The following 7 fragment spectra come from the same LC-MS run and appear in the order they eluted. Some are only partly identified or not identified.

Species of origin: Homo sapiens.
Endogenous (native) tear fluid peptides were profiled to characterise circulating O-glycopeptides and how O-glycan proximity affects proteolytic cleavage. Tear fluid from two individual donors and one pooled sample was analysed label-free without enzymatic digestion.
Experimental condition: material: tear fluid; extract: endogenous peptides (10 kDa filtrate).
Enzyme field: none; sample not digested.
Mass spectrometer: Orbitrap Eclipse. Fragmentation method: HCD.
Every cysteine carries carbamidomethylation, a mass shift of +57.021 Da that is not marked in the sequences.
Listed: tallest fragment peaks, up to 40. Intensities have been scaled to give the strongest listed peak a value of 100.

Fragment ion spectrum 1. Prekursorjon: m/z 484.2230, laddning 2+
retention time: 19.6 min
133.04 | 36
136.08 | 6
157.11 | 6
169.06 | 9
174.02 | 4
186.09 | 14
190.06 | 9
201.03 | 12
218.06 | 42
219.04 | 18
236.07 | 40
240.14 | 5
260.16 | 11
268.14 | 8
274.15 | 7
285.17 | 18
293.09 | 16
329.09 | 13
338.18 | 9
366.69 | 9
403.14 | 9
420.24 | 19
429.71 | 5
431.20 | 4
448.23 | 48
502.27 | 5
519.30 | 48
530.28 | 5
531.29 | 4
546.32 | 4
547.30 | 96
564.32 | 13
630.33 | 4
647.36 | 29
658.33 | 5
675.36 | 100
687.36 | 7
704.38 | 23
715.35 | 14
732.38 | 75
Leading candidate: RQYVQGCG - 99%
Annotation: 133.04 [C(cam) immonium], 136.08 [Y immonium], 186.09 [int(QG)], 218.06 [y2-H2O], 236.07 [y2], 268.14 [b2-NH3], 274.15 [b4++], 285.17 [b2], 293.09 [y3], 338.18 [b5++], 366.69 [b6++], 403.14 [y4-H2O], 420.24 [a3], 431.20 [b3-NH3], 448.23 [b3], 519.30 [a4], 530.28 [b4-NH3], 547.30 [b4], 647.36 [a5], 658.33 [b5-NH3], 675.36 [b5], 704.38 [a6], 715.35 [b6-NH3], 732.38 [b6]

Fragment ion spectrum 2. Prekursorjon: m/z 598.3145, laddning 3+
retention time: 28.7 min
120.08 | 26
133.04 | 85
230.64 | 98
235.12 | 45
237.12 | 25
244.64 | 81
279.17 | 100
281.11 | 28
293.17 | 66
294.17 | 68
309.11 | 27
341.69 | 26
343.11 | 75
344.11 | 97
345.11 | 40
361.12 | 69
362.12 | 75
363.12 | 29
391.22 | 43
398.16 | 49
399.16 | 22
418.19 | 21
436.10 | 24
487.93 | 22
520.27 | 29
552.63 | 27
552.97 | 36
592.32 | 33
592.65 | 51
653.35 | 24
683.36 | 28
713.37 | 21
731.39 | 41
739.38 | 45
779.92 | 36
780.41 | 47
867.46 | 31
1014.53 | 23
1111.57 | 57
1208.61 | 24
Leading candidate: RHPPPPPFQNQQRPP - 99%
Annotation: 120.08 [F immonium], 244.64 [b4++], 293.17 [b5++], 294.17 [b2], 341.69 [b6++], 391.22 [b3], 592.32 [parent-H2O+++], 592.65 [parent-NH3+++], 653.35 [y11++], 739.38 [y6], 867.46 [y7], 1014.53 [y8], 1111.57 [y9], 1208.61 [y10]

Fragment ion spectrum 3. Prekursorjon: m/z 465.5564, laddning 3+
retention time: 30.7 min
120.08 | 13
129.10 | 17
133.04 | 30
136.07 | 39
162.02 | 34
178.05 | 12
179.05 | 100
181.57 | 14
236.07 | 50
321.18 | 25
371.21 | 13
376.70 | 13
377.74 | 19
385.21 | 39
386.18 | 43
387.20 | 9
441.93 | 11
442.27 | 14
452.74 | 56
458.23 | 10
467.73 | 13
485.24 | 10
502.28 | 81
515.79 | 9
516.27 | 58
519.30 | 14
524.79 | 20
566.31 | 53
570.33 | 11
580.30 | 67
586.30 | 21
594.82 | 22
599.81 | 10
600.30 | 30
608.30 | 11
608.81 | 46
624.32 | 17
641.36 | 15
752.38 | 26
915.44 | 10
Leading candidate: NRDVRQYVQGC - 99%
Annotation: 133.04 [C(cam) immonium], 136.07 [Y immonium], 179.05 [y1], 236.07 [y2], 321.18 [b5++], 376.70 [b6-NH3++], 385.21 [b6++], 386.18 [b3], 458.23 [b7-NH3++], 485.24 [b4], 516.27 [b8++], 580.30 [b9++], 599.81 [b10-H2O++], 600.30 [b10-NH3++], 608.81 [b10++], 624.32 [b5-NH3], 752.38 [b6-NH3], 915.44 [b7-NH3]

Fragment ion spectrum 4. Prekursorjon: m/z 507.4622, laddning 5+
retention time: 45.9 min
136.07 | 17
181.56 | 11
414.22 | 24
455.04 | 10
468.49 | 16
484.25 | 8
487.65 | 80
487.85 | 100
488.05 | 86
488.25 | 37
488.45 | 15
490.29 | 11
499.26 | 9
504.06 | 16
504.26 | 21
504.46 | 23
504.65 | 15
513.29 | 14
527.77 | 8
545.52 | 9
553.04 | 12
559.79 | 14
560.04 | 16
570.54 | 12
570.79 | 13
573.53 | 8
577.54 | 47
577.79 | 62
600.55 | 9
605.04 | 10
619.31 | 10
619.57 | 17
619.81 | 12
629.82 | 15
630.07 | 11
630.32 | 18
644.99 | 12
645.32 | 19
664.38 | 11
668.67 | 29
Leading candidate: RAWVAWRNRCQNRDVRQYV - 60%
Annotation: 136.07 [Y immonium], 414.22 [b3], 504.06 [parent-NH3^5], 504.26 [parent-NH3^5 isotope], 504.46 [parent-NH3^5 2nd isotope], 513.29 [b4], 664.38 [y5]

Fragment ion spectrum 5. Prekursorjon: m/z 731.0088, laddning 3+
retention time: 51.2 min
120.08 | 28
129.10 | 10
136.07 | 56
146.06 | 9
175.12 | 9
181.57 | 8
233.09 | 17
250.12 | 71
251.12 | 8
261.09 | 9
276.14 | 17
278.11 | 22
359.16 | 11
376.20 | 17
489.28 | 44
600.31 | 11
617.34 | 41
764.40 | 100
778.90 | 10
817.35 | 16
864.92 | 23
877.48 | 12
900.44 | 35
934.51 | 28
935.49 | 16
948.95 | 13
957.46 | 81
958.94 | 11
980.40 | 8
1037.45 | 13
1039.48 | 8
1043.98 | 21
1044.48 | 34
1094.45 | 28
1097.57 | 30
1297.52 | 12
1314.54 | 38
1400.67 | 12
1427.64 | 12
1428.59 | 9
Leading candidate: NYNAGDRSTDYGIFQINSR - 99%
Annotation: 120.08 [F immonium], 136.07 [Y immonium], 175.12 [y1], 250.12 [a2], 261.09 [b2-NH3], 276.14 [int(FQ)], 278.11 [b2], 359.16 [y3-NH3], 376.20 [y3], 489.28 [y4], 600.31 [y5-NH3], 617.34 [y5], 764.40 [y6], 778.90 [y13++], 864.92 [y15++], 877.48 [y7], 900.44 [y16++], 934.51 [y8], 948.95 [y17-NH3++], 957.46 [y17++], 1094.45 [b10], 1097.57 [y9], 1297.52 [b12-NH3], 1314.54 [b12], 1400.67 [y12], 1427.64 [b13]

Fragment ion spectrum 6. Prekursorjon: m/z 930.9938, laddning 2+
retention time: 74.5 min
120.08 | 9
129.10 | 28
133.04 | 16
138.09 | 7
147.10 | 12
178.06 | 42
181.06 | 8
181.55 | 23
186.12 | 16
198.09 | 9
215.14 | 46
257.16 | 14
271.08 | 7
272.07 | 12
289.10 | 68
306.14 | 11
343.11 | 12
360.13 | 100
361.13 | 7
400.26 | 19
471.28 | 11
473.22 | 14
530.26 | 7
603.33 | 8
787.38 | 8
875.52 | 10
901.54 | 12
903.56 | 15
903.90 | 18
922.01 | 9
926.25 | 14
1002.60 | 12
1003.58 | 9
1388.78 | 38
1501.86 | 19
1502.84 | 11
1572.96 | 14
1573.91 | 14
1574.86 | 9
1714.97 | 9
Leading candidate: CQALGSEITGFLLAGKPV - 90%
Annotation: 120.08 [F immonium], 133.04 [a1], 186.12 [int(GK)], 215.14 [y2], 257.16 [int(AGK)], 271.08 [b2-H2O], 272.07 [b2-NH3], 289.10 [b2], 306.14 [int(TGF)], 343.11 [b3-NH3], 360.13 [b3], 400.26 [y4], 471.28 [y5], 473.22 [b4], 901.54 [y9], 1002.60 [y10], 1388.78 [y14], 1501.86 [y15]

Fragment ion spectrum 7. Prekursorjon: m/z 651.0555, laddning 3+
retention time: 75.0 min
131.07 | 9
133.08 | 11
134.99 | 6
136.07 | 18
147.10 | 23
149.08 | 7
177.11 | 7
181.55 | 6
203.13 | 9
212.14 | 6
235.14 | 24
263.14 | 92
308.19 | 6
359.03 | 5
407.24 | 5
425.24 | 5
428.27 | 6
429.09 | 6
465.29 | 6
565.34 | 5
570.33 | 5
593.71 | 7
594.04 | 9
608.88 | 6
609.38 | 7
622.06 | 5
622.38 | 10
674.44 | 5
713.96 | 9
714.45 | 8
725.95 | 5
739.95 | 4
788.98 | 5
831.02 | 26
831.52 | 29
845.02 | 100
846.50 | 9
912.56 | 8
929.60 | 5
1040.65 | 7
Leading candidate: YVGPIRILKPPFPPIPF - 90%
Annotation: 136.07 [Y immonium], 235.14 [a2], 263.14 [b2], 308.19 [int(PPI)], 570.33 [y5], 608.88 [b11-H2O++], 609.38 [b11-NH3++], 739.95 [b13++], 845.02 [b15++], 912.56 [b8], 1040.65 [b9]